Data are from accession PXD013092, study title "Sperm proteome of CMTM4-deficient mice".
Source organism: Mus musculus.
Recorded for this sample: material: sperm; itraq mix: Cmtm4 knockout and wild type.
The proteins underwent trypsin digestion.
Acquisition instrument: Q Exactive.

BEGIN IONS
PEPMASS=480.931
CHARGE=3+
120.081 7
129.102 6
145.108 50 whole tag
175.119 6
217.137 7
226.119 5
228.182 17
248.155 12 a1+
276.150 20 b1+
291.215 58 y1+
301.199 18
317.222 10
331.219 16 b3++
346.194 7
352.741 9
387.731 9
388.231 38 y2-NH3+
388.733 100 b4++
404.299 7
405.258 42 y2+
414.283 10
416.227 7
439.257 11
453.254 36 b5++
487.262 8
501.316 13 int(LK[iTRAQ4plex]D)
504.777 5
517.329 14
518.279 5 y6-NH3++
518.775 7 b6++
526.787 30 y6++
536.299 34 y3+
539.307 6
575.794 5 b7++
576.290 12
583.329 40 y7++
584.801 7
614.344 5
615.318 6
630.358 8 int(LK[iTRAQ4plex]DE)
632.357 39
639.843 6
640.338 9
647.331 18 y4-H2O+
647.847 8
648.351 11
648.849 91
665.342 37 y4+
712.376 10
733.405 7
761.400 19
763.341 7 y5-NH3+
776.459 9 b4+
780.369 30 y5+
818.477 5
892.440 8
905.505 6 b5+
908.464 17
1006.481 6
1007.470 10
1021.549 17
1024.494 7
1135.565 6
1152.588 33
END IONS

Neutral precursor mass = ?
Applying (m/z − 1.00728) × 3 yields 1439.771 Da.

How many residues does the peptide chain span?
8 residues long.

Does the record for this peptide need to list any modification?
Yes. To report: an iTRAQ 4-plex tag on the N-terminus, an iTRAQ 4-plex tag on K3 and an iTRAQ 4-plex tag on K8.

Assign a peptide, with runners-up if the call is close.
[iTRAQ4plex]-MLK[iTRAQ4plex]DEMNK[iTRAQ4plex] (high)